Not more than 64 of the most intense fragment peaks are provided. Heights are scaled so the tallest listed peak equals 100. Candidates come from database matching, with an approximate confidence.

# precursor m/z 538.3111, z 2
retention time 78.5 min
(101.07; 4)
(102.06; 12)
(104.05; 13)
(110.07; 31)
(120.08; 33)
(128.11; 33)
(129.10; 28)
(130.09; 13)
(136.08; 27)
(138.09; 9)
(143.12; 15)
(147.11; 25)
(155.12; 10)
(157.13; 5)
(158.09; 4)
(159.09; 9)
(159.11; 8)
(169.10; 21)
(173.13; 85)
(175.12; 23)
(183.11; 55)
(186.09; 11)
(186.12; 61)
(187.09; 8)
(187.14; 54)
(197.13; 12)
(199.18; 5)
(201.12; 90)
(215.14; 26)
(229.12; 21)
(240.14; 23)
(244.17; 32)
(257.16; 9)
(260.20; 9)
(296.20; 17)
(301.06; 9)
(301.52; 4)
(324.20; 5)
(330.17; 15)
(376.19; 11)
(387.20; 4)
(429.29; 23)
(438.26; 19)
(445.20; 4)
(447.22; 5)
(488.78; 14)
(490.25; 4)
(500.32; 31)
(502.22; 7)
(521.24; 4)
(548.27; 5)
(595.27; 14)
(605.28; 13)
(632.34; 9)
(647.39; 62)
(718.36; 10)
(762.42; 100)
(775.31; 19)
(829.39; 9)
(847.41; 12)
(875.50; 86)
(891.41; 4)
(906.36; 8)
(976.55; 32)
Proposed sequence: VTLDFAK[+57.0215]PK
Reliability: 0.90
Molecular formula: C50H82N12O14
Calculated monoisotopic mass: 1074.6073 Da
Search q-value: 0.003
Protein match: Nucleolin (NCL, P15771)
Neutral mass: 1074.608 Da
Annotation: 147.11 y1; 244.17 y2; 429.29 y3; 500.32 y4; 647.39 y5; 324.20 y5^2+; 762.42 y6; 875.50 y7; 438.26 y7^2+; 976.55 y8; 488.78 y8^2+; 201.12 b2; 129.10 y1-H2O; 130.09 y1-NH3; 183.11 b2-H2O; 296.20 b3-H2O; 173.13 a2; 187.14 internal TL-CO; 197.13 internal TL-H2O; 215.14 internal TL; 229.12 internal LD; 257.16 internal AK[+57.0215]; 330.17 internal TLD; 376.19 internal LDF; 447.22 internal LDFA; 120.08 immonium F

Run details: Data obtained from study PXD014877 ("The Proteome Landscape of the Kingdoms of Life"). Experimental condition: organism: Gallus gallus; fraction: high-pH fraction 7. Protein digestion was performed with trypsin. Mass spectrometer Q Exactive, fragmentation HCD.